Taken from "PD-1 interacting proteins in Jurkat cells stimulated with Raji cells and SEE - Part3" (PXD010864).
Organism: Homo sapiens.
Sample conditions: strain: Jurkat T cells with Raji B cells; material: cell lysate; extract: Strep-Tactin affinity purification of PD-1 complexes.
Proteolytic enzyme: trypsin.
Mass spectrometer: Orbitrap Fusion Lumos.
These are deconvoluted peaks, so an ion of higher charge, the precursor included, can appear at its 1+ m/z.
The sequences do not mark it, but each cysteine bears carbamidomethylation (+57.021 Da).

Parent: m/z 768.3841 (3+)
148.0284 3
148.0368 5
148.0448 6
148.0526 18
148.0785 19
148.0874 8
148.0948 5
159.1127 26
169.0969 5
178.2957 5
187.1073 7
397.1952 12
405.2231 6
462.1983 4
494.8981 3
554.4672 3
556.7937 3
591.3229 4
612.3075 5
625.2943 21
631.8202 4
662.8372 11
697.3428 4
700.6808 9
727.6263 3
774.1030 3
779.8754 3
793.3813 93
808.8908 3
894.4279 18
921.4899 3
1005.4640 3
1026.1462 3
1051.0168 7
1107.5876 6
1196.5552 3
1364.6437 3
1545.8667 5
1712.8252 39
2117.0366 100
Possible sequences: {"SVPVAHPGPPPASSQTPAPEHDK": "90%"}
Chemical formula: C101H155N29O33
Mass error: -1.6 ppm
Explained intensity: 72%
Cleavages seen: 8 of 22
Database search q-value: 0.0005
Neutral mass: 2302.130 Da
Fragment annotation: 625.2943 -> y5, 793.3813 -> y7, 397.1952 -> y7²⁺, 894.4279 -> y8, 1196.5552 -> y11, 1364.6437 -> y13, 779.8754 -> y15²⁺, 1712.8252 -> y17, 2117.0366 -> y21, 187.1073 -> b2, 591.3229 -> b6, 1107.5876 -> b12, 1005.4640 -> y9-NH3, 169.0969 -> b2-H2O, 921.4899 -> b10-H2O, 159.1127 -> a2, 405.2231 -> int PVAH